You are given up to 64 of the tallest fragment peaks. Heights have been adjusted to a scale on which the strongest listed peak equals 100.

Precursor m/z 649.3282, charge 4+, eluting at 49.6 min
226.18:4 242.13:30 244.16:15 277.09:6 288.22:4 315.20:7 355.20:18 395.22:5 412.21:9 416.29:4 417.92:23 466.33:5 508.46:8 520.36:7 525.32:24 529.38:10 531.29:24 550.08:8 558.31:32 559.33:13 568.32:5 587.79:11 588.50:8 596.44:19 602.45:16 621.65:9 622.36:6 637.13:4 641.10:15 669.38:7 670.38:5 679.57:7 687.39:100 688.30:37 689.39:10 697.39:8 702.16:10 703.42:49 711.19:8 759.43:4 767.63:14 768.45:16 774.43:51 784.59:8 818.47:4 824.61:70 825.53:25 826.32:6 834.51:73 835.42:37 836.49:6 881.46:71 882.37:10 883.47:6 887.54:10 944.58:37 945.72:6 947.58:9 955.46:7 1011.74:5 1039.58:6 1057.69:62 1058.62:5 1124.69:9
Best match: ASTATLHTNHGDITLNLFEDQAPK, probability 90%
Calculated monoisotopic mass: 2593.2772 Da; Precursor mass error: +2.5 ppm; Bonds covered: 8 of 23; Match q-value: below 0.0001; Order taken from the database: A1-T14, D20-Q21, P23-K24
Fragment matches:
226.18 4 y2-H2O
242.13 30 b3-H2O
244.16 15 y2
277.09 6 none
288.22 4 none
315.20 7 y3
355.20 18 none
395.22 5 none
412.21 9 none
416.29 4 none
417.92 23 y7²⁺
466.33 5 none
508.46 8 none
520.36 7 none
525.32 24 none
529.38 10 none
531.29 24 y9²⁺
550.08 8 none
558.31 32 y5
559.33 13 y5+i
568.32 5 none
587.79 11 y10²⁺ or b17³⁺
588.50 8 none
596.44 19 none
602.45 16 none
621.65 9 none
622.36 6 none
637.13 4 none
641.10 15 none
669.38 7 y6-H2O
670.38 5 none
679.57 7 none
687.39 100 y6
688.30 37 y6+i
689.39 10 none
697.39 8 none
702.16 10 b14-H2O²⁺
703.42 49 none
711.19 8 b14²⁺
759.43 4 none
767.63 14 b15²⁺
768.45 16 none
774.43 51 none
784.59 8 b22³⁺
818.47 4 none
824.61 70 b16²⁺
825.53 25 none
826.32 6 none
834.51 73 y7
835.42 37 y7+i
836.49 6 none
881.46 71 none
882.37 10 none
883.47 6 none
887.54 10 none
944.58 37 none
945.72 6 none
947.58 9 y8
955.46 7 none
1011.74 5 none
1039.58 6 none
1057.69 62 none
1058.62 5 none
1124.69 9 none

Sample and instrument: The sample analysed here came from Cutibacterium granulosum DSM 20700. Enzymatic digestion was performed using trypsin. Instrument used: Orbitrap Fusion Lumos. Fragmentation used: CID. Fragment tolerance: 0.5 m/z.